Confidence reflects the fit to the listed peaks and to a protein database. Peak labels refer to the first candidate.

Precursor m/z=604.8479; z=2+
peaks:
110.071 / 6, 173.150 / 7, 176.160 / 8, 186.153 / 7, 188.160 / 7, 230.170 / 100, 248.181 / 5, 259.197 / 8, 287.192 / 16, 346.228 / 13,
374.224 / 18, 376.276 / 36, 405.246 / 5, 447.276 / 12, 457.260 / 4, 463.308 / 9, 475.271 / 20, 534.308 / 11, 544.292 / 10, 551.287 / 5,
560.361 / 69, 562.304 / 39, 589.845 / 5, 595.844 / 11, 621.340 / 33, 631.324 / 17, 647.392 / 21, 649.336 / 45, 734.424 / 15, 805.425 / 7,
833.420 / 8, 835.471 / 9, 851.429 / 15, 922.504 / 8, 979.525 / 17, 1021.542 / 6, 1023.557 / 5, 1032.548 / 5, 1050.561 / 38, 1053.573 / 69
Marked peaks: 376.28 y1+ | 463.31 y2+ | 560.36 y3+ | 647.39 y4+ | 734.42 y5+ | 475.27 b3+ | 562.30 b4+ | 649.34 b5+ | 833.42 b7+ | 457.26 b3-H2O+ | 544.29 b4-H2O+ | 631.32 b5-H2O+ | 447.28 a3+ | 534.31 a4+ | 621.34 a5+ | 805.43 a7+ | 595.84 precursor-H2O++ | 230.17 cleaved tag
Top candidate: (+229.16)-SSASSPSK(+229.16) (70%); or (+229.16)-SSASSSPK(+229.16) (5%)
Two adjacent residues could be the other way round.
Observed mass: 1207.681 Da

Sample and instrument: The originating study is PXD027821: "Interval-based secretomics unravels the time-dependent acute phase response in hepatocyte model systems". organism=Homo sapiens. Experimental condition: material: secretome (cell culture supernatant). Digestion: trypsin. The data come from Q Exactive.